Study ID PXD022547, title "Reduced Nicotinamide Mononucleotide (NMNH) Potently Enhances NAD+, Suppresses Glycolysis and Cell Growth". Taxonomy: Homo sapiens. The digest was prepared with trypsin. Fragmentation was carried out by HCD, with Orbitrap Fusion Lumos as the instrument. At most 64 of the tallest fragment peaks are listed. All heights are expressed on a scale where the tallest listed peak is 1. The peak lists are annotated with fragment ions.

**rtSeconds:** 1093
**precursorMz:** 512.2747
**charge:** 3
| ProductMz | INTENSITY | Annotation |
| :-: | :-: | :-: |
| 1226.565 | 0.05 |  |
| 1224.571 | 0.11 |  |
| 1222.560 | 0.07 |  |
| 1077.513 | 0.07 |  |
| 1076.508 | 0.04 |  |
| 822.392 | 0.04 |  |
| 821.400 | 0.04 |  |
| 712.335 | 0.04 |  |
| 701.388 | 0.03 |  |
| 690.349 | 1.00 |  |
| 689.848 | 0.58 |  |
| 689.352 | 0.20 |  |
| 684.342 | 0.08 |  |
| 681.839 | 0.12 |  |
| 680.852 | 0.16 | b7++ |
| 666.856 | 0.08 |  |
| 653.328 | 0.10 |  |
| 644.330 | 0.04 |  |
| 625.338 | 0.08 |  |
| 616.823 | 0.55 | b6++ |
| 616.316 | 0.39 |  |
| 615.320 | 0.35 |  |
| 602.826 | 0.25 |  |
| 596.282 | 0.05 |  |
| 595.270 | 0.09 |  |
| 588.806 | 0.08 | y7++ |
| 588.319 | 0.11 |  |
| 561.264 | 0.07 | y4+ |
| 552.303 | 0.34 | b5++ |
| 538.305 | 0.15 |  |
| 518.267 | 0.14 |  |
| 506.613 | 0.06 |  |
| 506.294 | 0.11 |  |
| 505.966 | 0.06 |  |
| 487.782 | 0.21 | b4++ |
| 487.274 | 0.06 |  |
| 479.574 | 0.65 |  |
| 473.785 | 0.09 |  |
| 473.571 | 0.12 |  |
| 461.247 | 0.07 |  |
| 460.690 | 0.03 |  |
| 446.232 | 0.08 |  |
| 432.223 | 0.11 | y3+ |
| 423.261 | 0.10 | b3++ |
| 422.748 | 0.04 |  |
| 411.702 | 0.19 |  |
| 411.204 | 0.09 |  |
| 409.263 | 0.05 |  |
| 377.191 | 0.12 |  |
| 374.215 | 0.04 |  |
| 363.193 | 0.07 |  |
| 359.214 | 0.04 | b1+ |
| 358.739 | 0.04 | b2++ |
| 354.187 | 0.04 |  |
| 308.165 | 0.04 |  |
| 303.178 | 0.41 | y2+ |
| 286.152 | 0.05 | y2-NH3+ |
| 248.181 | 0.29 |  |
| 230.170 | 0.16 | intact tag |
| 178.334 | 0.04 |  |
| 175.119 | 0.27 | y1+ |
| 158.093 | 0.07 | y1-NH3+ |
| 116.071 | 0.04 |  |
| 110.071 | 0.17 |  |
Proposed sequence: (+229.16)-EK(+229.16)EEEEQR
Estimated confidence: 0.99
Also possible: none
Mods: a TMT 6/10/11-plex tag on the N-terminus and a TMT 6/10/11-plex tag on K2
Calculated mass: 1533.8040 Da
Intensity explained: 28%
Cleavages seen: 7 of 7
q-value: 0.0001
Species: Homo sapiens
Observed mass: 1533.802 Da
Order not shown by the fragments: none